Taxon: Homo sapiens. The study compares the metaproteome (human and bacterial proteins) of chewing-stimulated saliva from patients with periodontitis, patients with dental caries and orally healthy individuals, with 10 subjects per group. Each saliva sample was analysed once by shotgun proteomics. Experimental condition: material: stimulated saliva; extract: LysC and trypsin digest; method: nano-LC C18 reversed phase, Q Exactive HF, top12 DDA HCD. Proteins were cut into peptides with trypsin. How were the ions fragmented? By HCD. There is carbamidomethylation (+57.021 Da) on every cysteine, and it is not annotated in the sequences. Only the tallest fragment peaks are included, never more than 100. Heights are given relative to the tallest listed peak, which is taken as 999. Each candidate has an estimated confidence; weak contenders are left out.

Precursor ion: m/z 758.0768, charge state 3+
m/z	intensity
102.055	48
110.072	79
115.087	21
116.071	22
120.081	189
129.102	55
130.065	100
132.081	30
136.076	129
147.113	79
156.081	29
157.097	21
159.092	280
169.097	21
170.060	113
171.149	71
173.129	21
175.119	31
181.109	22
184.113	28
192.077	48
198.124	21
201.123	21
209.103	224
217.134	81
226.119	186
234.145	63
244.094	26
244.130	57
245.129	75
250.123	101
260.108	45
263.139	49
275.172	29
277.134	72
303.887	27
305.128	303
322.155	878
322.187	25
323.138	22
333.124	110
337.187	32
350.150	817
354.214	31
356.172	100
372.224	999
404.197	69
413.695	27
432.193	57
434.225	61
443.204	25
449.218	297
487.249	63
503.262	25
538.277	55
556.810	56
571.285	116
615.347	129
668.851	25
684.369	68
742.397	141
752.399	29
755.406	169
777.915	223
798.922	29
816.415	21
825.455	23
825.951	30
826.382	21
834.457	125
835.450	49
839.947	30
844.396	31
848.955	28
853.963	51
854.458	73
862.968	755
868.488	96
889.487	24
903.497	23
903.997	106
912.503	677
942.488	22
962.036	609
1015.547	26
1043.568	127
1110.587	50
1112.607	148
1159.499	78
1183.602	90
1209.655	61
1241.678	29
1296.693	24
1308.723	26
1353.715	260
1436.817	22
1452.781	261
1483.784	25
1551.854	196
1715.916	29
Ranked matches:
#1 WYVVGLAGNAILREDKDPQK | near certain, 99%
Intensity explained: 62% | Backbone bonds with an ion: 13 of 19 | Protein match: Neutrophil gelatinase-associated lipocalin (LCN2, P80188) | Residues: 51-70 | Species: Homo sapiens | Precursor neutral mass: 2271.209 Da
Peak identities:
102.055,Imm-E
129.102,y1-H2O
136.076,Imm-Y
147.113,y1
157.097,internal-VG
159.092,Imm-W
198.124,internal-PQ-CO
226.119,internal-PQ
244.130,y4++
263.139,internal-YV
275.172,y2
322.155,a2
350.150,b2
354.214,y3-H2O
372.224,y3
449.218,b3
487.249,y4
615.347,y5
742.397,y13++
752.399,precursor-NH3+++
777.915,y14++
825.455,y15-H2O++
825.951,y15-NH3++
834.457,y15++
853.963,y16-H2O++
854.458,y16-NH3++
862.968,y16++
903.497,y17-H2O++
903.997,y17-NH3++
912.503,y17++
942.488,b9-H2O
962.036,y18++
1043.568,y19++
1110.587,y9-H2O
1241.678,y10
1483.784,y13